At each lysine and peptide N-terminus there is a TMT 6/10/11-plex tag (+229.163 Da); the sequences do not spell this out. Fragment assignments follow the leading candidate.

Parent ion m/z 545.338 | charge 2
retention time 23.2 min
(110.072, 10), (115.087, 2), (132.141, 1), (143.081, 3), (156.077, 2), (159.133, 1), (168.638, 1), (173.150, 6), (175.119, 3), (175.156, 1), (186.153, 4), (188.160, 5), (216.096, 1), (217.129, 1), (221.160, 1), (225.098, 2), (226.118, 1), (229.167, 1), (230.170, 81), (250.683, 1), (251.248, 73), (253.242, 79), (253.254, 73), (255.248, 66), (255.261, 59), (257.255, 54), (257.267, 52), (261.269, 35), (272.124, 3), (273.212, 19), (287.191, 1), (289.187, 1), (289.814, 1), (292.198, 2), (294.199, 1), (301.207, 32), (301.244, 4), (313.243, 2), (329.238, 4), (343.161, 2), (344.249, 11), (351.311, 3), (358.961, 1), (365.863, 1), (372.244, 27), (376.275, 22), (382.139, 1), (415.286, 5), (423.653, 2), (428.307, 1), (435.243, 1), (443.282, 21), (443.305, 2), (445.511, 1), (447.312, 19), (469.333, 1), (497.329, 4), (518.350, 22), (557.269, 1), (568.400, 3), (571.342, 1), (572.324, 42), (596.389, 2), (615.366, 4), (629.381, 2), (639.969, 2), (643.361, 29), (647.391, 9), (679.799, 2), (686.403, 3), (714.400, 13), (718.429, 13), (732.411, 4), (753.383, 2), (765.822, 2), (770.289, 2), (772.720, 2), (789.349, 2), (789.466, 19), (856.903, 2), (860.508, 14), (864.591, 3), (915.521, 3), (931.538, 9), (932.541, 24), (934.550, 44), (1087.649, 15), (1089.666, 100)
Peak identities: 230.170 tag ion, 272.124 internal-AAE, 273.212 a1, 301.207 b1, 343.161 internal-AAEA, 344.249 a2, 372.244 b2, 376.275 y1, 415.286 a3, 443.282 b3, 447.312 y2, 518.350 y3, 572.324 b4, 615.366 a5, 629.381 y4-H2O, 643.361 b5, 647.391 y4, 686.403 a6, 714.400 b6, 718.429 y5, 789.466 y6, 1089.666 p
Rank 1: AAAEAAK (prob. 99%)
Elemental formula: C42[13C]8H86N10[15N]2O14 | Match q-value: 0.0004 | Protein match: Proteasome subunit alpha type (KIW84_043071, A0A9D5AU69) | Residues: 236-242 | Precursor neutral mass: 1088.661 Da | Order taken from the database: none

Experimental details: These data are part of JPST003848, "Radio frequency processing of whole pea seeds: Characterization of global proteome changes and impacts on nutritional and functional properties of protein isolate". Organism: Lathyrus oleraceus subsp. oleraceus. Sample details: material: seed protein isolate. The protease used was trypsin. Instrument | Q Exactive.